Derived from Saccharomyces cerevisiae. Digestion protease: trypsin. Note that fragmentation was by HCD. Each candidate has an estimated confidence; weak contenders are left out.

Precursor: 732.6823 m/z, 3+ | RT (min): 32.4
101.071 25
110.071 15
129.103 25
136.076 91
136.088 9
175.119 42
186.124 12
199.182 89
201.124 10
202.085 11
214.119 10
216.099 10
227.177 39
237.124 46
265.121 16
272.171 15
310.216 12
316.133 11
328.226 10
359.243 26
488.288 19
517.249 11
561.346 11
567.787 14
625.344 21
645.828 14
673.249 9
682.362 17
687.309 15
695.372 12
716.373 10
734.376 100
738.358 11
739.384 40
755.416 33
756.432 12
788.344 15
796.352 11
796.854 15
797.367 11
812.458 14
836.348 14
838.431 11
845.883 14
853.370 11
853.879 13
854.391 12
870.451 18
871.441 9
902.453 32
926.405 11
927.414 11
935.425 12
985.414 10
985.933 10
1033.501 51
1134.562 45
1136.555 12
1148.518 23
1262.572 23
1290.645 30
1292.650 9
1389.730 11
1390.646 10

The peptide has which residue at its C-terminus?
Arginine, i.e. R.

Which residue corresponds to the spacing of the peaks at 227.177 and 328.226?
That is a gap of 101.049, so it matches threonine (T) (residue mass 101.048).

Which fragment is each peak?
y(1) +R (175.119) | y(3) +AL (359.243) | y(4) +E (488.288) | y(5) +H (625.344) | y(6) +N (739.384) | y(7) +Y (902.453) | y(8) +M (1033.501) | y(8)^2+ (517.249) | y(9) +D (1148.518) | y(10) +N (1262.572) | y(13)^2+ +SNQ (796.352) | y(14)^2+ +N (853.370) | y(16)^2+ +TY (985.414) | b(2) +IL (227.177) | b(3) +T (328.226) | y(11)-NH3^2+ (687.309) | y(15)-NH3^2+ (926.405) | b(3)-H2O (310.216) | b(14)-H2O^2+ (845.883) | a(2) (199.182) | NS internal (202.085) | TY-CO internal (237.124) | TY internal (265.121) | immonium Q (101.071) | immonium H (110.071) | immonium Y (136.076) | y(13)^2+ M+1 (796.854) | y(14)^2+ M+1 (853.879)

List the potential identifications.
1) ILTYNSNQNDMYNHEALR, probability 0.99

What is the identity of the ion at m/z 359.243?
m/z 359.243: y(3), the last 3 residues (ALR), charge 1+.

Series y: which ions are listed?
y1, y3, y4, y5, y6, y7, y8, y9, y10, y13, y14 and y16.

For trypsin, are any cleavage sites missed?
Zero missed sites.

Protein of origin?
Glutamyl-tRNA(Gln) amidotransferase subunit B, mitochondrial (PET112, P33893), residues 348 to 365.